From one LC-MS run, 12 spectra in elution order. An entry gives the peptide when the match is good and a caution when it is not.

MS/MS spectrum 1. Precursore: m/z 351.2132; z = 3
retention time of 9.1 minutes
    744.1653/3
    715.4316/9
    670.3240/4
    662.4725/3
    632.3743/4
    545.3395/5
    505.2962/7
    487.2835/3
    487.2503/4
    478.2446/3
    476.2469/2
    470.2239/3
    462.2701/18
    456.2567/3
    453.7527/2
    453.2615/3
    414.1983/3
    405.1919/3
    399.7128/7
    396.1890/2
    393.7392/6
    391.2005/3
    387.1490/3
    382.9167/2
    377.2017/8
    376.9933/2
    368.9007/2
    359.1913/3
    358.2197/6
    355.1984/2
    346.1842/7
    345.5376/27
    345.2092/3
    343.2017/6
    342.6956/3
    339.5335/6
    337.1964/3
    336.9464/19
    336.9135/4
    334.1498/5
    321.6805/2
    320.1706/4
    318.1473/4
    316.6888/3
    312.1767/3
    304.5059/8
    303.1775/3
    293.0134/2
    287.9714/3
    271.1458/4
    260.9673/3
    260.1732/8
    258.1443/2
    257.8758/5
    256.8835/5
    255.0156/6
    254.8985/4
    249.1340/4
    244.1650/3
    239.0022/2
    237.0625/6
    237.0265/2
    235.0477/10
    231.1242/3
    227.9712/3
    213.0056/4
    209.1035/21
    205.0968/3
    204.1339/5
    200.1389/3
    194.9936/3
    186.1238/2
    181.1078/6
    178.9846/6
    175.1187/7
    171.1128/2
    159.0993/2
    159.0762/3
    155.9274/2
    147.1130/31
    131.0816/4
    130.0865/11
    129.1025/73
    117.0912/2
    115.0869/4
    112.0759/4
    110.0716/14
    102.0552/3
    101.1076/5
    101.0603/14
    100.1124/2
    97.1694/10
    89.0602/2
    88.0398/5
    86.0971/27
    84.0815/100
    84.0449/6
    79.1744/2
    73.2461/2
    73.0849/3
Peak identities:
y1	147.1130
y3	377.2017
y4	505.2962
y6	715.4316
y6++	358.2197
y7++	393.7392
y8++	462.2701
b3	337.1964
b8++	453.2615
y1-H2O	129.1025
y1-NH3	130.0865
y2-H2O	258.1443
y3-H2O	359.1913
y4-H2O	487.2835
y8-NH3++	453.7527
b2-NH3	249.1340
b3-NH3	320.1706
a1	101.1076
precursor-H2O+++	345.2092
precursor-NH3+++	345.5376
Imm-E-H2O	84.0449
Imm-K-NH3	84.0815
Imm-L/I	86.0971
Imm-E	102.0552
Imm-H	110.0716
Sequences that fit: {"KHAPIKTEK": 0.90}

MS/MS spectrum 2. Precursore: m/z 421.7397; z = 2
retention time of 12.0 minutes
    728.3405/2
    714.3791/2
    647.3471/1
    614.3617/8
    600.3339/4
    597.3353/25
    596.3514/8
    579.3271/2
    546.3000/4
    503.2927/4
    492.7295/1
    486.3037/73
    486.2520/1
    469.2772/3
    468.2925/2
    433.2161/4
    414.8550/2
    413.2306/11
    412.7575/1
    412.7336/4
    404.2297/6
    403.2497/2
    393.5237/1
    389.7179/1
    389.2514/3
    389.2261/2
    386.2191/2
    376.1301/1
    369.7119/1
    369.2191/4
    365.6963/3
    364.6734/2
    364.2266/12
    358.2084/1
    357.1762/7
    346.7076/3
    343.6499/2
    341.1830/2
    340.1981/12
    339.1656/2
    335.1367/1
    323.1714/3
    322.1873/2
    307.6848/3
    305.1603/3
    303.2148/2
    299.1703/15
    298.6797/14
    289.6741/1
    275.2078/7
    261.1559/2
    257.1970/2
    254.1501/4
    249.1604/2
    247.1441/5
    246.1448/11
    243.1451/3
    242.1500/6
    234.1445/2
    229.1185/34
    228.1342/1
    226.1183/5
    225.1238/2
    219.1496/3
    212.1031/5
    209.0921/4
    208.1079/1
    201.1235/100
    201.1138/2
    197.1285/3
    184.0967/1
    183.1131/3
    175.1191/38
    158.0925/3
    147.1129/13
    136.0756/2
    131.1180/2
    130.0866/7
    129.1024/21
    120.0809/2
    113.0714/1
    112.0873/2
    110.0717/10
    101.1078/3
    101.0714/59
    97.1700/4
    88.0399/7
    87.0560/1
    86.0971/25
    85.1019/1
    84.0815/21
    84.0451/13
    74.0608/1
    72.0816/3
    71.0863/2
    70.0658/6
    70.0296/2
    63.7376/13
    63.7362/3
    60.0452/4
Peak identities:
y1	147.1129
y2	275.2078
y3	389.2514
y4	486.3037
y5	614.3617
y5++	307.6848
y6++	364.2266
b2	229.1185
b3	357.1762
y1-H2O	129.1024
y1-NH3	130.0866
y2-H2O	257.1970
y4-H2O	468.2925
y4-NH3	469.2772
y5-NH3	597.3353
y5-NH3++	299.1703
b3-H2O	339.1656
a1	88.0399
a2	201.1235
precursor-H2O++	412.7336
precursor-NH3++	413.2306
PN internal	212.1031
QP internal	226.1183
LQ internal	242.1500
NK internal	243.1451
PNK internal	340.1981
Imm-P	70.0658
Imm-Q-NH3	84.0451
Imm-K-NH3	84.0815
Imm-L/I	86.0971
Imm-N	87.0560
Imm-Q	101.0714
Imm-K	101.1078
Sequences that fit: {"DLQPNKK": 0.95}

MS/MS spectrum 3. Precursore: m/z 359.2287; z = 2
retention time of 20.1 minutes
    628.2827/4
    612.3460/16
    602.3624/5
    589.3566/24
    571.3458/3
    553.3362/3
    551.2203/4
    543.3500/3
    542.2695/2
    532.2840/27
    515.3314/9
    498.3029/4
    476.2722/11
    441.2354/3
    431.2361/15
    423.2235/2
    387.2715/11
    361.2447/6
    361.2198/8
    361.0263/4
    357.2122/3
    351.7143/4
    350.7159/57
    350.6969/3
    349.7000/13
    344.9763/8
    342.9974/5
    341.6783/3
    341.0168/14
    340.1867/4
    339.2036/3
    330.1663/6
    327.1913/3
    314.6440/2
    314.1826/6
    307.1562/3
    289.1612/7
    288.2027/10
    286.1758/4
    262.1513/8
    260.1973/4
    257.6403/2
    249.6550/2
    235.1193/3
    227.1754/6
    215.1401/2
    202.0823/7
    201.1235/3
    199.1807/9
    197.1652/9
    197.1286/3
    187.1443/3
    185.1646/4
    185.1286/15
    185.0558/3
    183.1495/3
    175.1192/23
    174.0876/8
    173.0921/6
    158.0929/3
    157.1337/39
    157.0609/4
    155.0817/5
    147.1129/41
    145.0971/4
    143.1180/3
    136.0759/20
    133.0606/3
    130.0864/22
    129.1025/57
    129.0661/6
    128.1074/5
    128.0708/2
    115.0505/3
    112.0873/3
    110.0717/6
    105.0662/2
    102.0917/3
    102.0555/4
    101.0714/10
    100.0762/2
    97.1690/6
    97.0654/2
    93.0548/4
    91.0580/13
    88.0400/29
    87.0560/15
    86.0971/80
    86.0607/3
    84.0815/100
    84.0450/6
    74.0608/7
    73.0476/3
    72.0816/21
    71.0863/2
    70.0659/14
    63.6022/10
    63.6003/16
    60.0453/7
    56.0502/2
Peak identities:
y1	147.1129
y2	260.1973
y3	361.2447
b2	215.1401
b3	286.1758
b4	357.2122
b6	571.3458
y1-H2O	129.1025
y1-NH3	130.0864
b2-H2O	197.1286
b4-H2O	339.2036
b6-H2O	553.3362
a2	187.1443
a6	543.3500
precursor-NH3++	350.7159
Imm-T	74.0608
Imm-K-NH3	84.0815
Imm-L/I	86.0971
Sequences that fit: {"LTAATIK": 0.40}

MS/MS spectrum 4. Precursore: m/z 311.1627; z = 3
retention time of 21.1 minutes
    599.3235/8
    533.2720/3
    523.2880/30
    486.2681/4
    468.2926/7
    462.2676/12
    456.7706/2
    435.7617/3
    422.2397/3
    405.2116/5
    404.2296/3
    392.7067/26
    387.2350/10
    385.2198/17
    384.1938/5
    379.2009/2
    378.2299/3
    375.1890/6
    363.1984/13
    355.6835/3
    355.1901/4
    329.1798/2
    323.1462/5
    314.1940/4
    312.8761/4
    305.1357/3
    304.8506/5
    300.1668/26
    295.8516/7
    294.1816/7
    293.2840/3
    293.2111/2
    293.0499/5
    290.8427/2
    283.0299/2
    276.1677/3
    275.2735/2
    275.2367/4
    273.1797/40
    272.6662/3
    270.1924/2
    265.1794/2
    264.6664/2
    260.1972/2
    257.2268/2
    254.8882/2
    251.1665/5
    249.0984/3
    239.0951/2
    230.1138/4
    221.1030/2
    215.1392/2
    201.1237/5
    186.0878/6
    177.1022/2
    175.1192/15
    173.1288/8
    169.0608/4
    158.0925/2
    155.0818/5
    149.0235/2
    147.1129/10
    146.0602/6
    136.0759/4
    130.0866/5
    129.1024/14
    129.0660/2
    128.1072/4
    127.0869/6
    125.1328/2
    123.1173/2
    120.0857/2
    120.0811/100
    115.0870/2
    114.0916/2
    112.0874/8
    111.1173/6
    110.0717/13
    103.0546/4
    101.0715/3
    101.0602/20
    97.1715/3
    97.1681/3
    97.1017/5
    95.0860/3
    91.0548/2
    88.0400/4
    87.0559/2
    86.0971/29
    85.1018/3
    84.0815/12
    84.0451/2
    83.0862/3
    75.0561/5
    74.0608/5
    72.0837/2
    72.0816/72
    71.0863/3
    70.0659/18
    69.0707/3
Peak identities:
y1	175.1192
y2	276.1677
y3	363.1984
y4	462.2676
y5	599.3235
y5++	300.1668
y7++	392.7067
y1-NH3	158.0925
y6-H2O++	355.1901
y6-NH3++	355.6835
y7-NH3++	384.1938
a2	177.1022
GQH internal	323.1462
Imm-V	72.0816
Imm-T	74.0608
Imm-Q-NH3	84.0451
Imm-Q	101.0715
Imm-H	110.0717
Imm-R-NH3	112.0874
Imm-F	120.0811
Sequences that fit: {"FGQHVSTR": 0.95}

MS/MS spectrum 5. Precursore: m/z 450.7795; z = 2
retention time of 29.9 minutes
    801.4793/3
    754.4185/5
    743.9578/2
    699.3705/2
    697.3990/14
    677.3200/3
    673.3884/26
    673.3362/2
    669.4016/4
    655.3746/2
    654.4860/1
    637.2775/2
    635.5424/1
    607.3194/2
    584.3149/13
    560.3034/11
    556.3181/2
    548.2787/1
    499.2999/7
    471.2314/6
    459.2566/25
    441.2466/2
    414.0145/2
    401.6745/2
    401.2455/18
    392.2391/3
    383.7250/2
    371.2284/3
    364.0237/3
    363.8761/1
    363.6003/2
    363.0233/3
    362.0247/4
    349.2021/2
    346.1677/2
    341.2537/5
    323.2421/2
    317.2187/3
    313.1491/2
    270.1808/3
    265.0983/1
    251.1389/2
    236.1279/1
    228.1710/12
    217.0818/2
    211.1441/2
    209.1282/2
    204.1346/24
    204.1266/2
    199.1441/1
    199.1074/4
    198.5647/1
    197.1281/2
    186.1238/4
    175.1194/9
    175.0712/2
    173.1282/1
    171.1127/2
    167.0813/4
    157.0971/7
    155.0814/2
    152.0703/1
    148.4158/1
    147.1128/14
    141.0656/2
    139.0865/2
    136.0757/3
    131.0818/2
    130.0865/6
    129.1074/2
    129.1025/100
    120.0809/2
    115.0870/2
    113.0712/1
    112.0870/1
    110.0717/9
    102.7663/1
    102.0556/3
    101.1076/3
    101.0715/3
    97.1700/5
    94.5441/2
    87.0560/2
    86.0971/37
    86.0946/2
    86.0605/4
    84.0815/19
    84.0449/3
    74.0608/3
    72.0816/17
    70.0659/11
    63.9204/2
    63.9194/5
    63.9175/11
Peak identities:
y1	147.1128
y2	204.1346
y5	459.2566
y6	560.3034
y7	673.3884
y8	801.4793
y8++	401.2455
b2	228.1710
b3	341.2537
b5++	270.1808
y1-H2O	129.1025
y1-NH3	130.0865
y2-H2O	186.1238
y5-H2O	441.2466
y7-H2O	655.3746
y8-H2O++	392.2391
b2-NH3	211.1441
b3-H2O	323.2421
PGTG internal	313.1491
Imm-P	70.0659
Imm-V	72.0816
Imm-T	74.0608
Imm-K-NH3	84.0815
Imm-L/I	86.0971
Imm-K	101.1076
Sequences that fit: {"VKLTPGTGK": 0.98}

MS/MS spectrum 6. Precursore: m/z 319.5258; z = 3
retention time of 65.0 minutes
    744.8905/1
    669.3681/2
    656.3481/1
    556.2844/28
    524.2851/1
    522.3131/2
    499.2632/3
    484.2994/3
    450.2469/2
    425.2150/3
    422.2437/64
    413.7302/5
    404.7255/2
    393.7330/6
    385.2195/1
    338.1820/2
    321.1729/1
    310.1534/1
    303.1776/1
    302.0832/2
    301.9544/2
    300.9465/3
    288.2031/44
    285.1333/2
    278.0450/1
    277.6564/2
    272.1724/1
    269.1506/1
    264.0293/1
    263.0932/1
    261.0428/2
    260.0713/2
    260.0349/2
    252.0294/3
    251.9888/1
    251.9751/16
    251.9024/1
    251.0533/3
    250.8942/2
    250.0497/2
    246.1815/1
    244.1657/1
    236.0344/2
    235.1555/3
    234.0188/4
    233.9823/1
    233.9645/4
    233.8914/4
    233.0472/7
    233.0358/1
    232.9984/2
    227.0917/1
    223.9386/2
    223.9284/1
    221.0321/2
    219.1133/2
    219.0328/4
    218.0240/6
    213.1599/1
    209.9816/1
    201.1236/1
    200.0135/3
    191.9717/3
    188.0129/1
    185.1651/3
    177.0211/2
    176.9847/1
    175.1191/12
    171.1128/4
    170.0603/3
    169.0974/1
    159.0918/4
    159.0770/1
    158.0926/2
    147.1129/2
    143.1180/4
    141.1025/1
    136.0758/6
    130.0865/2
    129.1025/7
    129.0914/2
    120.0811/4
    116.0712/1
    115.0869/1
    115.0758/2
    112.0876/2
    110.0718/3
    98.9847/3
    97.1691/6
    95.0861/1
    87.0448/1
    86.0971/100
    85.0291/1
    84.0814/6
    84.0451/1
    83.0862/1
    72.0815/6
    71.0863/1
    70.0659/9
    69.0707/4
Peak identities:
y1	175.1191
y2	288.2031
y6++	393.7330
y7++	422.2437
b2	171.1128
b6	669.3681
y1-NH3	158.0926
y3-H2O	385.2195
y4-H2O	499.2632
y5-NH3	656.3481
y7-NH3++	413.7302
a2	143.1180
Imm-L/I	86.0971
Imm-R-NH3	112.0876
Sequences that fit: {"LGLRNDLR": 0.45}

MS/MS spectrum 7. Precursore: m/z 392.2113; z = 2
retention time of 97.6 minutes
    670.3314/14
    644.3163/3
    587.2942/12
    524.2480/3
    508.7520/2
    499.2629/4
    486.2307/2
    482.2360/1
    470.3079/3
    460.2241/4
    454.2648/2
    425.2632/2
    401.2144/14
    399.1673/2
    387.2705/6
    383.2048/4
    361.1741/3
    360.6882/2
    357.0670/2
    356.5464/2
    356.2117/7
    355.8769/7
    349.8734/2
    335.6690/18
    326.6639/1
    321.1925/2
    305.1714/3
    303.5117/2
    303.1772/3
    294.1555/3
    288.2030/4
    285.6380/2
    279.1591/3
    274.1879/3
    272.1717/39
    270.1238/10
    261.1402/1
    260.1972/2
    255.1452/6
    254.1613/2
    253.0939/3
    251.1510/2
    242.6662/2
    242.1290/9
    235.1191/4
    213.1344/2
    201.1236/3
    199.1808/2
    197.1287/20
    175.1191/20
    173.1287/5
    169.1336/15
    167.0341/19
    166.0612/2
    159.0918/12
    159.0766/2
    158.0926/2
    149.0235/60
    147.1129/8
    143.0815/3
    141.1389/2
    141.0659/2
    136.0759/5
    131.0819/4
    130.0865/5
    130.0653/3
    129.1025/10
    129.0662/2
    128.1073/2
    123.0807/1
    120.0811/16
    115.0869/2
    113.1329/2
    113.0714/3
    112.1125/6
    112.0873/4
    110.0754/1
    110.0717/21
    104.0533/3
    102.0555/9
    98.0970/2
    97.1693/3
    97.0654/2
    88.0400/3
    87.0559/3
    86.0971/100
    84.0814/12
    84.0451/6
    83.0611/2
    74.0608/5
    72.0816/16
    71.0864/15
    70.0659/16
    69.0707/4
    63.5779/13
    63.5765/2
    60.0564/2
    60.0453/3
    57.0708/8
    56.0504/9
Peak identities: none
Sequences that fit: none found

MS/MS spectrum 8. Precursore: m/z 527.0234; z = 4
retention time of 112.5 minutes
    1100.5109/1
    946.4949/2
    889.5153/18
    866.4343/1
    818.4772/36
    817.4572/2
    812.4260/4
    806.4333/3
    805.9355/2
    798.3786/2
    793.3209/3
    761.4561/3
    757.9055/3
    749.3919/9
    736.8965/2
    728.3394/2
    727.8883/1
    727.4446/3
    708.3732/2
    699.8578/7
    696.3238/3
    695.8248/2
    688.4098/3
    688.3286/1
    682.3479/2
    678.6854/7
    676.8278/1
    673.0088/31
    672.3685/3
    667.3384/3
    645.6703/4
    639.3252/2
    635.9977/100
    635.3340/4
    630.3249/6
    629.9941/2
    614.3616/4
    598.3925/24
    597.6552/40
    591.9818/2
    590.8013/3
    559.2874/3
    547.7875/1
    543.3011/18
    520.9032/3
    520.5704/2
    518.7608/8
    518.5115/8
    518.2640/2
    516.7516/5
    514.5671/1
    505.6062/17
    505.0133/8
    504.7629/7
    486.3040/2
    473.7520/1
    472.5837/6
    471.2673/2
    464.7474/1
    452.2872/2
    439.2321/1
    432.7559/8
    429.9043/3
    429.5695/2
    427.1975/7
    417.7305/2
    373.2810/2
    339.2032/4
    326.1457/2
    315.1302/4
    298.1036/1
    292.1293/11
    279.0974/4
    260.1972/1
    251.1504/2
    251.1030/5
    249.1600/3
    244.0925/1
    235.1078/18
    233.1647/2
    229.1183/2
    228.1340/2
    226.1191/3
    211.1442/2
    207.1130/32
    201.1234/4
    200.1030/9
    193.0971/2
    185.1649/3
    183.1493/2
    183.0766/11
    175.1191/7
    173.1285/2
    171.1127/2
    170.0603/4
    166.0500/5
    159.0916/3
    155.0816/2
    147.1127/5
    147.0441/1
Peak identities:
y1	175.1191
y10+++	429.5695
y11++	708.3732
y11+++	472.5837
y12++	757.9055
y12+++	505.6062
y13+++	543.3011
y14+++	597.6552
y15+++	635.9977
y16+++	678.6854
b2	200.1030
b3	315.1302
y10-NH3++	635.3340
y11-NH3++	699.8578
y12-NH3++	749.3919
y13-NH3++	805.9355
b2-NH3	183.0766
b3-NH3	298.1036
y13-NH3++ isotope	806.4333
Sequences that fit: {"AQDYIVENNRLREELSR": 0.80}

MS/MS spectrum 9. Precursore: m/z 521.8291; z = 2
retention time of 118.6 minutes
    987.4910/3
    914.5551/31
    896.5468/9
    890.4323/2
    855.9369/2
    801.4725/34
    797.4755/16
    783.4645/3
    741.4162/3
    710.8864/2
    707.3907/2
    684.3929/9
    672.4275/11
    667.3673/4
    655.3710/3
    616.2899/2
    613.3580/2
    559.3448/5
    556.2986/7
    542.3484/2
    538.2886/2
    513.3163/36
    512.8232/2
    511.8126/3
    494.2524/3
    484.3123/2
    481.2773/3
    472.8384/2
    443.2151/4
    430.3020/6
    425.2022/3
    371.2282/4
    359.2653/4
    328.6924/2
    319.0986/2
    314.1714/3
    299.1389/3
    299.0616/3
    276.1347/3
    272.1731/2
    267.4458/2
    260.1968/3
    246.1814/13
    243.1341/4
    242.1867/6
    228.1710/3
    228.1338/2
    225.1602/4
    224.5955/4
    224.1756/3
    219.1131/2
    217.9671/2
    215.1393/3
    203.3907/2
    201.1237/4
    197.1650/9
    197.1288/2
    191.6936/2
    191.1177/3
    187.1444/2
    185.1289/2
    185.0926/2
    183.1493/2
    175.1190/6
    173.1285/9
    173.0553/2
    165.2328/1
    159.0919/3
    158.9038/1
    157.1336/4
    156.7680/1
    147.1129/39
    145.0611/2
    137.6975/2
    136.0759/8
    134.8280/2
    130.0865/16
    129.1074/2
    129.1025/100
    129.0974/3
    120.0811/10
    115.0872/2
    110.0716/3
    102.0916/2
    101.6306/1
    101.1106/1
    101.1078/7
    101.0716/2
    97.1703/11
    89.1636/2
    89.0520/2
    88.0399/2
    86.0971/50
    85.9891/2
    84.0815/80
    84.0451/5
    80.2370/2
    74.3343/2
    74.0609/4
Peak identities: none
Sequences that fit: no peptide assigned

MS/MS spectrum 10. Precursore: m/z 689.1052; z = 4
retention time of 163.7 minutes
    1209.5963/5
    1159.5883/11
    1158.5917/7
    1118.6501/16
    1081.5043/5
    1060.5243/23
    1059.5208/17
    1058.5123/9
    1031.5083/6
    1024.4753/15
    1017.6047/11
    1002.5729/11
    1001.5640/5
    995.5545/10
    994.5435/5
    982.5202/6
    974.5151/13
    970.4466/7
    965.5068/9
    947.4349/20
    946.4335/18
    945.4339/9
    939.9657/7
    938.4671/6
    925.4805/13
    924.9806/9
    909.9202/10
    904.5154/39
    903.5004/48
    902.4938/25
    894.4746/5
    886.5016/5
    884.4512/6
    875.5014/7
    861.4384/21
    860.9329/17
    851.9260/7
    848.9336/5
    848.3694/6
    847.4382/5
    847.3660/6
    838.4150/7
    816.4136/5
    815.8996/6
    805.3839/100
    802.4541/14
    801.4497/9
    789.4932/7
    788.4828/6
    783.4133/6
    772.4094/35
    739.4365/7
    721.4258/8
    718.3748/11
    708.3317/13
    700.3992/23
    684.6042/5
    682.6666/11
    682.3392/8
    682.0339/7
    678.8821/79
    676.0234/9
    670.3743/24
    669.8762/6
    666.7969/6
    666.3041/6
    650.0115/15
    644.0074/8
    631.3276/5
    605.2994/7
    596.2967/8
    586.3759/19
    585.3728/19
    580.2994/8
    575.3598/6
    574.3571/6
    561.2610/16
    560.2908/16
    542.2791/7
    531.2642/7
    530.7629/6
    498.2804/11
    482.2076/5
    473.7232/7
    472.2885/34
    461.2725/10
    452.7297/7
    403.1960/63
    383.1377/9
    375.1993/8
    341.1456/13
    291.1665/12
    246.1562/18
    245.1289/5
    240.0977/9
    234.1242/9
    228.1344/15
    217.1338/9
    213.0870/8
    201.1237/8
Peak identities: none
Sequences that fit: none found

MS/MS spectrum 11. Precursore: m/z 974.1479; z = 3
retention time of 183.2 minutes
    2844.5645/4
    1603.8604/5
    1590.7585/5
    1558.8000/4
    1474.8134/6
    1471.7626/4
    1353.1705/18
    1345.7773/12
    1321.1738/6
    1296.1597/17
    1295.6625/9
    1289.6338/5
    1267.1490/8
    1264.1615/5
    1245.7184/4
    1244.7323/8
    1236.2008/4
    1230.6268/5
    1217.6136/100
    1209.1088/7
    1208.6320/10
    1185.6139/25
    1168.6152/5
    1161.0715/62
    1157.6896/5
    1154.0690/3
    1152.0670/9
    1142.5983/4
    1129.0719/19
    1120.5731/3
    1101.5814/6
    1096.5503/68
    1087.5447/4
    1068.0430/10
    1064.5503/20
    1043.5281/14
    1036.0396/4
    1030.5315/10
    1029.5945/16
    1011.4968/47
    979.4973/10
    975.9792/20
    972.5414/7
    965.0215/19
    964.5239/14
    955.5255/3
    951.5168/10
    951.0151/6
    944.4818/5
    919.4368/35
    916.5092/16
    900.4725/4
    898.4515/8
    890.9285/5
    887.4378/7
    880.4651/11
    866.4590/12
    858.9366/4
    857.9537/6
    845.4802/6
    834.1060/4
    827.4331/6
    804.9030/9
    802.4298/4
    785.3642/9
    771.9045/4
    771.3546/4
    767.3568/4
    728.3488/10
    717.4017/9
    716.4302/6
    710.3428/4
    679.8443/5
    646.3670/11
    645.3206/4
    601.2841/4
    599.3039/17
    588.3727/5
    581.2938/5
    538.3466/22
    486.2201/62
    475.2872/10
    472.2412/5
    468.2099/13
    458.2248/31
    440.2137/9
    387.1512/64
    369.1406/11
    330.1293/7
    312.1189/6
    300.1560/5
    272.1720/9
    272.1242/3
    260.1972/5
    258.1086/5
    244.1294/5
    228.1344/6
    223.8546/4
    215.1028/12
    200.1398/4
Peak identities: none
Sequences that fit: no confident match

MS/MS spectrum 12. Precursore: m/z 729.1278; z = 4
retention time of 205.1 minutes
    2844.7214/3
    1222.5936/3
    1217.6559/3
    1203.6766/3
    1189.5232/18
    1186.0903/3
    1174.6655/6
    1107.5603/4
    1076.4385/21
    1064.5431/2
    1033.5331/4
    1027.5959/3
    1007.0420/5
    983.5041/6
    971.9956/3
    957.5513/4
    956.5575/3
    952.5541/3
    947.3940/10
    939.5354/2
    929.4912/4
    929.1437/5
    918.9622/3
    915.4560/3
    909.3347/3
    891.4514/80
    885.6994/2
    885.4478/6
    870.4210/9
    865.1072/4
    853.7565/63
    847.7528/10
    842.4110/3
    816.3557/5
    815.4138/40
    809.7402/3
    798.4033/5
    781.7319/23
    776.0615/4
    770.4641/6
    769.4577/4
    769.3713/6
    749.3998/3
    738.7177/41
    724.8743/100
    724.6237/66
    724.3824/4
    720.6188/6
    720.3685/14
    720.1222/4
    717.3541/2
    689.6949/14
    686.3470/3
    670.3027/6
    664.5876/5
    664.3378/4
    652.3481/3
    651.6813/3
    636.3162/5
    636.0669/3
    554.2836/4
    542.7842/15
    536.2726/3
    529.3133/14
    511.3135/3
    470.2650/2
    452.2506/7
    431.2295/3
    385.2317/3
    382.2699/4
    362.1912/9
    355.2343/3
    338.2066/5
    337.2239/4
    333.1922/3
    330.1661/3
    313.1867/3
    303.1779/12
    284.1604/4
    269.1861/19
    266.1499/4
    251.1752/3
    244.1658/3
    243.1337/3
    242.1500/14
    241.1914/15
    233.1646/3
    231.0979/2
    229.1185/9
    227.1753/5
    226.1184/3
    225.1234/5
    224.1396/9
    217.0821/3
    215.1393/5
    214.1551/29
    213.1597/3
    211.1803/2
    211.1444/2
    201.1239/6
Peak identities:
y2	303.1779
y8++	542.7842
y8+++	362.1912
y11++	686.3470
y16+++	651.6813
y17+++	689.6949
y18+++	738.7177
y19+++	781.7319
y20+++	815.4138
y21+++	853.7565
y22+++	891.4514
y23+++	929.1437
b2	242.1500
b3	355.2343
b4	470.2650
y13-NH3++	798.4033
b2-H2O	224.1396
b2-NH3	225.1234
b3-H2O	337.2239
b3-NH3	338.2066
b4-H2O	452.2506
b5-NH3	554.2836
a2	214.1551
precursor-H2O++++	724.6237
precursor-NH3++++	724.8743
LD-CO internal	201.1239
DT internal	217.0821
IL internal	227.1753
LD internal	229.1185
TE internal	231.0979
QIA internal	313.1867
LDT internal	330.1661
Sequences that fit: {"QILDTEFNNLLQIATDRRPENEQR": 0.90}

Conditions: The sample comes from Drosophila melanogaster. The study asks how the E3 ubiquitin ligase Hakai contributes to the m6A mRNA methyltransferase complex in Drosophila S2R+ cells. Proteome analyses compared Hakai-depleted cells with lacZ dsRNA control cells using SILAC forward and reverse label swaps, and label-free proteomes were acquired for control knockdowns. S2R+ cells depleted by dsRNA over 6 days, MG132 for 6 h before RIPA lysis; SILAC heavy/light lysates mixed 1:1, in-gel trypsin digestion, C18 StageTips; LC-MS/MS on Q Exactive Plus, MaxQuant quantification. Experimental condition: strain: S2R+; material: cells; genotype: control knockdown (lacZ dsRNA). Digestion protease: trypsin. Precursors were fragmented using HCD; instrument: Q Exactive Plus.